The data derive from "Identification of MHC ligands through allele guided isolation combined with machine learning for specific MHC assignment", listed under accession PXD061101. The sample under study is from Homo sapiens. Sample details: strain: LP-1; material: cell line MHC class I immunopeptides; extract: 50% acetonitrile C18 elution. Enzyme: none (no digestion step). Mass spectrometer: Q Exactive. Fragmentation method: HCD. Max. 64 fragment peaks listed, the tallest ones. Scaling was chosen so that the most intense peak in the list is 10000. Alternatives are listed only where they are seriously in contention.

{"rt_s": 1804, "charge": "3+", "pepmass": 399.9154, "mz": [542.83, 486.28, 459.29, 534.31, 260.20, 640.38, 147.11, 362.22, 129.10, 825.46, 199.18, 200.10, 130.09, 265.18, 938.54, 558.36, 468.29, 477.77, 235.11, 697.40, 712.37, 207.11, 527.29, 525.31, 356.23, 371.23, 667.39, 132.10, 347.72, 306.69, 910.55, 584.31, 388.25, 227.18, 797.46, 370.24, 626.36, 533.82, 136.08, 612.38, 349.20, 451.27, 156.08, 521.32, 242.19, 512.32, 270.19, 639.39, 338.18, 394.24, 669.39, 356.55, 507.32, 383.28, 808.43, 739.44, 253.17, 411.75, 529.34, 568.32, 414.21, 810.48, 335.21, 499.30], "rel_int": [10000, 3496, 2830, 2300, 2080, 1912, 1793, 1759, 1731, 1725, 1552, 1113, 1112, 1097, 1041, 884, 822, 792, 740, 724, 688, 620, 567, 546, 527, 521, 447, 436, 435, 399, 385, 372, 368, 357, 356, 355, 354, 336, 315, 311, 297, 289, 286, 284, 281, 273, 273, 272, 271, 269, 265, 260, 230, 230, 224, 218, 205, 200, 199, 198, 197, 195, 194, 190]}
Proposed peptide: LLREQVAQLK (confident, 99%)
Modified residues: none
Precursor error: +0.2 ppm
Intensity explained: 70%
Bond coverage: 9 of 9
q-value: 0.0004
Measured neutral mass: 1196.724 Da
Stretches of unproven order: none
Fragment assignments: y9^2+ (542.83) | y8^2+ (486.28) | y4 (459.29) | y9-NH3^2+ (534.31) | y2 (260.20) | b5 (640.38) | y1 (147.11) | y1-H2O (129.10) | a2 (199.18) | internal AQ (200.10) | y1-NH3 (130.09) | b8 (938.54) | y5 (558.36) | y8-NH3^2+ (477.77) | internal LREQ (527.29) | y3-NH3 (371.23) | a8 (910.55) | y3 (388.25) | b2 (227.18) | y3-H2O (370.24) | y9-H2O^2+ (533.82) | a5 (612.38) | y2-H2O (242.19) | b4 (512.32) | internal LR (270.19) | p-NH3^3+ (394.24) | y6-NH3 (669.39) | b3 (383.28) | b6 (739.44) | internal REQ (414.21) | b7 (810.48)